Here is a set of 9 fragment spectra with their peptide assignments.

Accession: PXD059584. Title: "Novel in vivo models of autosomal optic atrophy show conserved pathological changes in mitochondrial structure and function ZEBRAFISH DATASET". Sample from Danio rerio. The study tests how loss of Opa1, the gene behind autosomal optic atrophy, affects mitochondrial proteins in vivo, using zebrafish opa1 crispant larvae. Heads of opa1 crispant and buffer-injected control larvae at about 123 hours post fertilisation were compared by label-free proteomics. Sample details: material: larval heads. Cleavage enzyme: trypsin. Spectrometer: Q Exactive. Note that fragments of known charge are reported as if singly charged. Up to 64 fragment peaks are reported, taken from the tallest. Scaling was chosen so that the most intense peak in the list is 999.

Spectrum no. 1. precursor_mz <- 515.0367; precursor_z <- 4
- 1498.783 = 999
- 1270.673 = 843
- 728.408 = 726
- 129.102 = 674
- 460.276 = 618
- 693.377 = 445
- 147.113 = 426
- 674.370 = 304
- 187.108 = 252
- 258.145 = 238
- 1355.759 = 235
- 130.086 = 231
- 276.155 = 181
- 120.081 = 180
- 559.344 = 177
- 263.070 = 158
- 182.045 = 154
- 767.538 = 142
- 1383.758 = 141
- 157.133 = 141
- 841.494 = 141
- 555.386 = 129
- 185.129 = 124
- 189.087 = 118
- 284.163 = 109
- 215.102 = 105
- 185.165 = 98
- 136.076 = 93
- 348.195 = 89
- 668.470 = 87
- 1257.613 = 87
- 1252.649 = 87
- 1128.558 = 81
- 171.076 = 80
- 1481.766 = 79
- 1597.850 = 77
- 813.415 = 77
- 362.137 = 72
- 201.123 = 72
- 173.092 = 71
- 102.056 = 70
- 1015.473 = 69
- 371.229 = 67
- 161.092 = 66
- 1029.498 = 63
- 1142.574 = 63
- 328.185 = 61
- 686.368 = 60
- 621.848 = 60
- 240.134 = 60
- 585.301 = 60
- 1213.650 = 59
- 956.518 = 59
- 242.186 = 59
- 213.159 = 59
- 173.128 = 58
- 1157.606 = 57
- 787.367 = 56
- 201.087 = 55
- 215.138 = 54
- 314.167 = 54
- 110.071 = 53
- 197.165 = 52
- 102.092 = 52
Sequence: KLELSDNRISGGLDVLAEK
Confidence: secure
Fragment annotation: 1498.783 [b14]; 1270.673 [b12]; 129.102 [y1-H2O]; 460.276 [y4]; 147.113 [y1]; 674.370 [y6]; 187.108 [DV-CO internal]; 258.145 [y2-H2O]; 1355.759 [a13]; 130.086 [y1-NH3]; 276.155 [y2]; 559.344 [y5]; 1383.758 [b13]; 157.133 [LA-CO internal]; 185.129 [LA internal]; 215.102 [DV internal]; 185.165 [VL-CO internal]; 1481.766 [b14-NH3]; 1597.850 [b15]; 201.123 [LS internal]; 173.092 [AE-CO internal]; 102.056 [Imm-E]; 371.229 [b3]; 328.185 [LDV internal]; 686.368 [b6]; 1213.650 [b11]; 956.518 [b8]; 242.186 [b2]; 213.159 [VL internal]; 173.128 [LS-CO internal]; 201.087 [AE internal]

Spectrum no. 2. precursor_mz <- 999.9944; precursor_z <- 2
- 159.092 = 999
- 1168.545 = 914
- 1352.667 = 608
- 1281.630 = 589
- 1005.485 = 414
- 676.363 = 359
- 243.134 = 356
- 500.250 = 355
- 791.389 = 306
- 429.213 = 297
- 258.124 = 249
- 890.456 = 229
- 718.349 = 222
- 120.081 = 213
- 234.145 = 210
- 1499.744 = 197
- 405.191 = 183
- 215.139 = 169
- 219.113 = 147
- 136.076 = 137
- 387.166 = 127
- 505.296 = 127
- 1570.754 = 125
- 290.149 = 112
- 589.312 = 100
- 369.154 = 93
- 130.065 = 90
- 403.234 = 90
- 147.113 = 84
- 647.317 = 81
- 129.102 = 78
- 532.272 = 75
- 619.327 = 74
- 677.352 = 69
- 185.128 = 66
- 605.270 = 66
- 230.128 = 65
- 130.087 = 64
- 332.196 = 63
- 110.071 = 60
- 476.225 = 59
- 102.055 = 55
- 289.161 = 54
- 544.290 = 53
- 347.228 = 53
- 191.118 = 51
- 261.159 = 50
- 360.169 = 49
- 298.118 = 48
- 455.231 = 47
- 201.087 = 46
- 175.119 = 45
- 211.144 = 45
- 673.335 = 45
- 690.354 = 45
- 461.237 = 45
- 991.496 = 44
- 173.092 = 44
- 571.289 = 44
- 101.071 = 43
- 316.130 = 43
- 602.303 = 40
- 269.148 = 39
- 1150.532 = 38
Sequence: LEWAFALYDVDGNGTISK
Confidence: secure
Fragment annotation: 159.092 [Imm-W]; 1168.545 [y11]; 1352.667 [y13]; 1281.630 [y12]; 1005.485 [y10]; 676.363 [y7]; 243.134 [b2]; 500.250 [b4]; 791.389 [y8]; 429.213 [b3]; 258.124 [WA internal]; 890.456 [y9]; 718.349 [b6]; 120.081 [Imm-F]; 234.145 [y2]; 1499.744 [y14]; 405.191 [WAF internal]; 215.139 [a2]; 219.113 [AF internal]; 136.076 [Imm-Y]; 387.166 [EWA internal]; 505.296 [y5]; 290.149 [AFA internal]; 369.154 [EWA-H2O internal]; 403.234 [AFAL internal]; 147.113 [y1]; 647.317 [b5]; 129.102 [y1-H2O]; 619.327 [a5]; 185.128 [AL internal]; 230.128 [WA-CO internal]; 130.087 [y1-NH3]; 332.196 [FAL internal]; 476.225 [WAFA internal]; 102.055 [Imm-E]; 347.228 [y3]; 191.118 [AF-CO internal]; 298.118 [EW-H2O internal]; 316.130 [EW internal]; 1150.532 [y11-H2O]

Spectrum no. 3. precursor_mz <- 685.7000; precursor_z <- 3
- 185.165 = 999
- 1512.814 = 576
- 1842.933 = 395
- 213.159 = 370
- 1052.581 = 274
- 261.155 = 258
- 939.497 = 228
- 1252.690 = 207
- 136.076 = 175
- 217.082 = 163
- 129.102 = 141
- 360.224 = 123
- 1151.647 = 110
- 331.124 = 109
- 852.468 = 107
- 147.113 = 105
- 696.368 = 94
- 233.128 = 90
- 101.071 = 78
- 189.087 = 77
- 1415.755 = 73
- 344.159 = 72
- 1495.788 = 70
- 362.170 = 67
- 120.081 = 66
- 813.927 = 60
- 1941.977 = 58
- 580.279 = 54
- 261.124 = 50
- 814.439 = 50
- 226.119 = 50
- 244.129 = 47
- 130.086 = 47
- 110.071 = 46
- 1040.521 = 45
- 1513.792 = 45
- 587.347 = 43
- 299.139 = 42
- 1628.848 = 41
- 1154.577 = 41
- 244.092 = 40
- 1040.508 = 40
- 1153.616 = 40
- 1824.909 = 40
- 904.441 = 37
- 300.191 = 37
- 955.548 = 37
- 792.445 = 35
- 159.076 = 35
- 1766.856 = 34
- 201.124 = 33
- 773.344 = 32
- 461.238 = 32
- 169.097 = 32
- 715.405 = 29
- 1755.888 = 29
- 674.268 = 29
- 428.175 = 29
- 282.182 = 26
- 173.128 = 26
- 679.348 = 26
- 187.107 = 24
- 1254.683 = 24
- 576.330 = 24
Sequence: IVSENPYTVLSHQNIVNK
Confidence: secure
Fragment annotation: 185.165 [a2]; 1512.814 [y13]; 1842.933 [y16]; 213.159 [b2]; 1052.581 [y9]; 261.155 [y2]; 939.497 [y8]; 1252.690 [y11]; 136.076 [Imm-Y]; 217.082 [SE internal]; 129.102 [y1-H2O]; 360.224 [y3]; 1151.647 [y10]; 331.124 [SEN internal]; 852.468 [y7]; 147.113 [y1]; 233.128 [PY-CO internal]; 101.071 [Imm-Q]; 189.087 [SE-CO internal]; 1415.755 [y12]; 344.159 [PYT-H2O internal]; 1495.788 [y13-NH3]; 362.170 [PYT internal]; 813.927 [y14 2+]; 1941.977 [y17]; 261.124 [PY internal]; 244.129 [y2-NH3]; 130.086 [y1-NH3]; 110.071 [Imm-H]; 587.347 [y5]; 244.092 [EN internal]; 1824.909 [y16-H2O]; 904.441 [b8]; 300.191 [b3]; 201.124 [TV internal]; 461.238 [PYTV internal]; 169.097 [VS-H2O internal]; 715.405 [y6]; 1755.888 [y15]; 428.175 [SENP internal]; 282.182 [b3-H2O]; 173.128 [TV-CO internal]; 187.107 [VS internal]; 576.330 [y10 2+]

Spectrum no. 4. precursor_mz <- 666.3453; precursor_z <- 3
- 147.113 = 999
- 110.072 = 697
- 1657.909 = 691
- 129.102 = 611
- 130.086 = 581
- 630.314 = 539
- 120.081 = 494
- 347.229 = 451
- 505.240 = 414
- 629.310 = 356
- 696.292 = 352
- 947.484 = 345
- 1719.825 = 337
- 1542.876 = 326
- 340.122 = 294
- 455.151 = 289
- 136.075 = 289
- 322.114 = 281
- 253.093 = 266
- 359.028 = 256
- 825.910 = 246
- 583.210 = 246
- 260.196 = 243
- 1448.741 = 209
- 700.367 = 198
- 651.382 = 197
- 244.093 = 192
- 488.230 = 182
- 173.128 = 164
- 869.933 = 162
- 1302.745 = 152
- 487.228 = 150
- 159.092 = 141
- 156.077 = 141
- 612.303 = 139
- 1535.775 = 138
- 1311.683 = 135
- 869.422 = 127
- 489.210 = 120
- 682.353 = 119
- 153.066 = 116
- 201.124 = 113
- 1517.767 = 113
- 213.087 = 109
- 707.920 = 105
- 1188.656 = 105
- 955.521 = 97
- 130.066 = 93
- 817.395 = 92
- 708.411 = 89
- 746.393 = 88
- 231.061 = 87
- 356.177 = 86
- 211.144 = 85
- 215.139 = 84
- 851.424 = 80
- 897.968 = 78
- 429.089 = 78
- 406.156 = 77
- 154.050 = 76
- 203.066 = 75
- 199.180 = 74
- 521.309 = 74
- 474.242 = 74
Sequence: SDHDQIIATLRGDLDSLK
Confidence: secure
Fragment annotation: 147.113 [y1]; 110.072 [Imm-H]; 1657.909 [y15]; 129.102 [y1-H2O]; 130.086 [y1-NH3]; 347.229 [y3]; 696.292 [b6]; 1719.825 [b16-H2O]; 1542.876 [y14]; 340.122 [b3]; 455.151 [b4]; 322.114 [b3-H2O]; 253.093 [DH internal]; 825.910 [b15 2+]; 583.210 [b5]; 260.196 [y2]; 244.093 [DQ internal]; 173.128 [SL-CO internal]; 1535.775 [b14]; 869.422 [b16 2+]; 201.124 [SL internal]; 1517.767 [b14-H2O]; 707.920 [y13 2+]; 1188.656 [y11]; 817.395 [b15-NH3 2+]; 215.139 [TL internal]; 203.066 [b2]

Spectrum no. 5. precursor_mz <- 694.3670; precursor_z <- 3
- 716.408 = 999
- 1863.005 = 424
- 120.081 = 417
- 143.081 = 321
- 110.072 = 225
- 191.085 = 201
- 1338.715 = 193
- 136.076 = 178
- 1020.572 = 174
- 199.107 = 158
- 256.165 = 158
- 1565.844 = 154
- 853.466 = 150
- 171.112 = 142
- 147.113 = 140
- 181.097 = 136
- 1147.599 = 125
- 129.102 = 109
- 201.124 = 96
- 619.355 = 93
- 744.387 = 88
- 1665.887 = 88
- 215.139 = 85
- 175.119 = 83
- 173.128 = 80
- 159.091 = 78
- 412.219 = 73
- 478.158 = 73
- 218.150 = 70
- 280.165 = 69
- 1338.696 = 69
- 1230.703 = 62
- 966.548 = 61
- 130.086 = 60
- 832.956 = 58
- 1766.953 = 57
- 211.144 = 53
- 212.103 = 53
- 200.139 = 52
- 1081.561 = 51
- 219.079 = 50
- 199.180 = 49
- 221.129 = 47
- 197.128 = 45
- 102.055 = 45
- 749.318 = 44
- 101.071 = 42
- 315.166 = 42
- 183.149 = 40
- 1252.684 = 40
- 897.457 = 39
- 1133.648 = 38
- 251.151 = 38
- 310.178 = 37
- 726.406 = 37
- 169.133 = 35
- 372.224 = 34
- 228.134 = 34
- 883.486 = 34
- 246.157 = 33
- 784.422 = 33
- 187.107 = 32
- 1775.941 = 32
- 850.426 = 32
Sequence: SMPTVNLSGLDLHPPVTFR
Confidence: secure
Fragment annotation: 716.408 [y6]; 1863.005 [y17]; 120.081 [Imm-F]; 110.072 [Imm-H]; 191.085 [a2]; 1338.715 [y12]; 199.107 [PT internal]; 1565.844 [y14]; 853.466 [y7]; 171.112 [GL internal]; 181.097 [PT-H2O internal]; 201.124 [TV internal]; 619.355 [y5]; 175.119 [y1]; 173.128 [TV-CO internal]; 412.219 [PTVN internal]; 966.548 [y8]; 832.956 [y15 2+]; 200.139 [NL-CO internal]; 219.079 [b2]; 197.128 [PV internal]; 315.166 [TVN internal]; 251.151 [LH internal]; 310.178 [y5 2+]; 726.406 [y13 2+]; 169.133 [PV-CO internal]; 228.134 [NL internal]; 883.486 [y16 2+]

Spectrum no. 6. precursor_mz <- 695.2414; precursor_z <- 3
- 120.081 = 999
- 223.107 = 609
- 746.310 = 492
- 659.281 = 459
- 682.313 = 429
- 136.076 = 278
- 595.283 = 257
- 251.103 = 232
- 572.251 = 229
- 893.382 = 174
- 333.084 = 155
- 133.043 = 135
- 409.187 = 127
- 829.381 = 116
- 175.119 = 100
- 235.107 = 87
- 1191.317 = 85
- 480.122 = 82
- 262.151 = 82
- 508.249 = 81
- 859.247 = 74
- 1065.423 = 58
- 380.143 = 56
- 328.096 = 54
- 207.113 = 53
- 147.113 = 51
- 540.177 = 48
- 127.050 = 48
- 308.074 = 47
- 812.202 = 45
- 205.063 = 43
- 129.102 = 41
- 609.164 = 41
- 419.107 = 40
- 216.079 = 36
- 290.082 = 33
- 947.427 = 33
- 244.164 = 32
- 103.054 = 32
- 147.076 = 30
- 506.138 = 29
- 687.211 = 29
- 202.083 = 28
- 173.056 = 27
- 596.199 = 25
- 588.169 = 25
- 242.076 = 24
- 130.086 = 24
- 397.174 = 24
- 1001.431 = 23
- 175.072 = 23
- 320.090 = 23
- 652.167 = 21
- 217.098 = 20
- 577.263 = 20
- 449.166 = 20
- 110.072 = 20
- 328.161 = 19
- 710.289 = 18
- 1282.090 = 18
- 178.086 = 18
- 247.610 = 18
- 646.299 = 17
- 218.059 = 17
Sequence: SYEC(+57.02)M(+15.99)GDC(+57.02)GDFSSYM(+15.99)SR
Confidence: secure
Fragment annotation: 120.081 [Imm-F]; 223.107 [a2]; 746.310 [y6]; 659.281 [y5]; 682.313 [y6-CH4SO]; 136.076 [Imm-Y]; 595.283 [y5-CH4SO]; 251.103 [b2]; 572.251 [y4]; 893.382 [y7]; 333.084 [GDC(+57.02) internal]; 133.043 [Imm-C(cam)]; 409.187 [y3]; 829.381 [y7-CH4SO]; 175.119 [y1]; 235.107 [FS internal]; 1191.317 [b10]; 480.122 [C(+57.02)M(+15.99)GD internal]; 262.151 [y2]; 508.249 [y4-CH4SO]; 859.247 [b7]; 1065.423 [y9]; 380.143 [b3]; 207.113 [FS-CO internal]; 540.177 [b4]; 308.074 [C(+57.02)M(+15.99) internal]; 205.063 [M(+15.99)G internal]; 290.082 [EC(+57.02) internal]; 147.076 [SS-CO internal]; 687.211 [b5]; 173.056 [GD internal]; 1001.431 [y9-CH4SO]; 175.072 [SS internal]; 320.090 [M(+15.99)GD internal]; 217.098 [FS-H2O internal]; 218.059 [C(+57.02)G internal]

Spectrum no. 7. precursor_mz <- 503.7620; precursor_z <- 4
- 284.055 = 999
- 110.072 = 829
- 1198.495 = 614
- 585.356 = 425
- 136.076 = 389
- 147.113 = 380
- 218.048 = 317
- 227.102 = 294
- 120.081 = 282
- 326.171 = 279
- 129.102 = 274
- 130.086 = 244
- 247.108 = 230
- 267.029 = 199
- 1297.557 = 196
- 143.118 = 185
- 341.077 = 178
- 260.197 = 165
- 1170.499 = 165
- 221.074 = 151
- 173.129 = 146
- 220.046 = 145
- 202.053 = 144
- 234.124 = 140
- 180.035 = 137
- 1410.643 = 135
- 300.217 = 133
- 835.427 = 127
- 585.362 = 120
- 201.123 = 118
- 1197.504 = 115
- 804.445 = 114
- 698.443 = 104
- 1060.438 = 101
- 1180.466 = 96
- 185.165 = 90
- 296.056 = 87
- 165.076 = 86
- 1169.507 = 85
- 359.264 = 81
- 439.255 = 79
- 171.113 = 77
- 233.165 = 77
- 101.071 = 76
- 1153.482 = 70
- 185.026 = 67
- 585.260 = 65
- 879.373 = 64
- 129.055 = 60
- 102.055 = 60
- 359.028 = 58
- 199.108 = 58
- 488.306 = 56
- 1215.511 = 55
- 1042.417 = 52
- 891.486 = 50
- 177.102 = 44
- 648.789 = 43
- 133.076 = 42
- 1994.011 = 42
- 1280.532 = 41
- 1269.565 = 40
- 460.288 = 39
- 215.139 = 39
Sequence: QYEHQQTYHVIPEVIK
Confidence: probable
Fragment annotation: 110.072 [Imm-H]; 1198.495 [b9-NH3]; 136.076 [Imm-Y]; 147.113 [y1]; 326.171 [PEV internal]; 129.102 [y1-H2O]; 130.086 [y1-NH3]; 1297.557 [b10-NH3]; 260.197 [y2]; 1410.643 [b11-NH3]; 585.362 [y5]; 1197.504 [b9-H2O]; 698.443 [y6]; 1060.438 [b8-H2O]; 359.264 [y3]; 439.255 [VIPE internal]; 101.071 [a1]; 102.055 [Imm-E]; 488.306 [y4]; 1215.511 [b9]; 648.789 [b10-H2O 2+]

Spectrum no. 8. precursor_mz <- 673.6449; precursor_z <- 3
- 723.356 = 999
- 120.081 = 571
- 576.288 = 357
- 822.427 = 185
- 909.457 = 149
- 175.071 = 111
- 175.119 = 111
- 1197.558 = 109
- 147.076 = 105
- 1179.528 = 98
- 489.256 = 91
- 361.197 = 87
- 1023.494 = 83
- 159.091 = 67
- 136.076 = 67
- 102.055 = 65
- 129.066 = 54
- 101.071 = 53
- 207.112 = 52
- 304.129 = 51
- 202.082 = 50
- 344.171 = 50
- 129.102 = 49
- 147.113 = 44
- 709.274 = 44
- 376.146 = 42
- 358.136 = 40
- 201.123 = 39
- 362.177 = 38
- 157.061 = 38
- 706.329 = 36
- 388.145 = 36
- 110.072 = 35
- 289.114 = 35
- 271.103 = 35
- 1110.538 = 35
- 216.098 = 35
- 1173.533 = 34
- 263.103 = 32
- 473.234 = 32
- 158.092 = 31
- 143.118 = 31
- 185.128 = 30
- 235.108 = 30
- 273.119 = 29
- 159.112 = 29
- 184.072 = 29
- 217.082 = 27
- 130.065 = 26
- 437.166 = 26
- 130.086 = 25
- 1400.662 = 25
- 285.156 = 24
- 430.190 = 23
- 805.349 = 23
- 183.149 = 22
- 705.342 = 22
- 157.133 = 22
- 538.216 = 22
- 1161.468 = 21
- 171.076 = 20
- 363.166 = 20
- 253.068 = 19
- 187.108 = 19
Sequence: SSFDTNGISSNSVFSQWR
Confidence: secure
Fragment annotation: 723.356 [y5]; 120.081 [Imm-F]; 576.288 [y4]; 822.427 [y6]; 909.457 [y7]; 175.071 [b2]; 175.119 [y1]; 1197.558 [y10]; 147.076 [a2]; 489.256 [y3]; 361.197 [y2]; 1023.494 [y8]; 159.091 [Imm-W]; 101.071 [Imm-Q]; 207.112 [SF-CO internal]; 304.129 [b3-H2O]; 202.082 [SN internal]; 344.171 [y2-NH3]; 709.274 [b7]; 376.146 [SSNS internal]; 201.123 [IS internal]; 157.061 [b2-H2O]; 706.329 [y5-NH3]; 388.145 [DTNG internal]; 289.114 [SSN internal]; 271.103 [SSN-H2O internal]; 1110.538 [y9]; 216.098 [TN internal]; 263.103 [FD internal]; 158.092 [y1-NH3]; 235.108 [SF internal]; 273.119 [TNG internal]; 159.112 [SV-CO internal]; 184.072 [SN-H2O internal]; 217.082 [DT internal]; 437.166 [b4]; 285.156 [NGI internal]; 705.342 [y5-H2O]; 538.216 [b5]; 363.166 [FSQ internal]; 187.108 [SV internal]

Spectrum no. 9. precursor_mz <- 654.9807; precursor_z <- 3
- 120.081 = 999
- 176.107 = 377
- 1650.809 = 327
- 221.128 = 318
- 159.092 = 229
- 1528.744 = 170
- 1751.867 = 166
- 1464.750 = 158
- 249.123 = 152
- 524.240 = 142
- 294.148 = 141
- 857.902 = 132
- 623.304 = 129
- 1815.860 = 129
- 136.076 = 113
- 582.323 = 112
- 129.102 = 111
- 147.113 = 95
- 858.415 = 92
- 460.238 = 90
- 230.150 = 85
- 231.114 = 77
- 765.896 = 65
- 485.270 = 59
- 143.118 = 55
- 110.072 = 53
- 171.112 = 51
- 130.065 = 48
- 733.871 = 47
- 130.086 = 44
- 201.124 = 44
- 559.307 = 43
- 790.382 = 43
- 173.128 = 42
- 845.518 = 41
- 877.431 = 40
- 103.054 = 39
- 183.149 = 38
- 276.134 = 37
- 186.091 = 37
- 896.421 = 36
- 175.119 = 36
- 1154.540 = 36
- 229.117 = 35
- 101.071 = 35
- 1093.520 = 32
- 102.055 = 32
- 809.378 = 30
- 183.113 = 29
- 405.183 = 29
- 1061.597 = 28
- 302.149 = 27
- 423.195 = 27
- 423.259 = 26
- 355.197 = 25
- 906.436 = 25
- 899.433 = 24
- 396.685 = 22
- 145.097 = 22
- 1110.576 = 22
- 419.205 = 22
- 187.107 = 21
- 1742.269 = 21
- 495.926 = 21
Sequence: FTADFRDLTSWVTEM(+15.99)K
Confidence: secure
Fragment annotation: 120.081 [Imm-F]; 1650.809 [y14-CH4SO]; 221.128 [a2]; 159.092 [Imm-W]; 1528.744 [y12]; 1751.867 [y15-CH4SO]; 1464.750 [y12-CH4SO]; 249.123 [b2]; 524.240 [y4]; 294.148 [y2]; 857.902 [y14 2+]; 623.304 [y5]; 1815.860 [y15]; 129.102 [y1-H2O]; 147.113 [y1]; 460.238 [y4-CH4SO]; 230.150 [y2-CH4SO]; 231.114 [b2-H2O]; 130.086 [y1-NH3]; 201.124 [VT internal]; 559.307 [y5-CH4SO]; 173.128 [VT-CO internal]; 896.421 [y7]; 1154.540 [b10]; 229.117 [DL internal]; 1093.520 [y9-NH3]; 102.055 [Imm-E]; 809.378 [y6]; 183.113 [VT-H2O internal]; 405.183 [y3-H2O]; 302.149 [b3-H2O]; 423.195 [y3]; 899.433 [y15-H2O 2+]; 396.685 [y6-NH3 2+]; 419.205 [DFR internal]